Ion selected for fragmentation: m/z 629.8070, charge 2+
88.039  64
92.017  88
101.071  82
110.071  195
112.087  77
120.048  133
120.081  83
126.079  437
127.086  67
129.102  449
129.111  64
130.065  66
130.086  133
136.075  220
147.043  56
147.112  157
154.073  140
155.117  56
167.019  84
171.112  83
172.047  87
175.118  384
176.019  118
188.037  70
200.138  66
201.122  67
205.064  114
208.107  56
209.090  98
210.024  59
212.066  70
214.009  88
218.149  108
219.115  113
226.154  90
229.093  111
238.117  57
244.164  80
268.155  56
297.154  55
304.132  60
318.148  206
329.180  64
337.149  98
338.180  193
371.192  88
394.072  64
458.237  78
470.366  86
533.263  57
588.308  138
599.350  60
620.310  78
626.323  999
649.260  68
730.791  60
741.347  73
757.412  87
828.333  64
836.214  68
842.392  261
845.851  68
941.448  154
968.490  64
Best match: LGM[Oxidation]VTDPAGPER
Confidence: 99%
Modified residues: oxidation on M3 | Chemical formula: C52H87N15O19S | Error: -2.3 ppm | Explained intensity: 29% | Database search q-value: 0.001 | From protein: Biopolymer transport protein ExbD (exbD, A0A0K2GGM3) | Location: 125-136 | Precursor neutral mass: 1257.599 Da
Labelled peaks: 175.118 is y1 | 458.237 is y4 | 626.323 is y6 | 741.347 is y7 | 842.392 is y8 | 171.112 is b2 | 318.148 is b3 | 304.132 is int GM[Oxidation]V | 88.039 is imm(D) | 112.087 is imm(R-NH3)

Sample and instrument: Taxonomy: Nitrospira moscoviensis. Conditions of this sample: run type: fraction series; strain: M-1; genome: NZ_CP011801.1; material: cells; medium: NOB mineral salts medium with nitrite; setting: membrane bioreactor, steady state; extract: soluble protein fraction, high pH reversed-phase fractionated; fraction: high pH fraction 3. Digestion of the proteins employed trypsin. The instrument in this experiment was Q Exactive.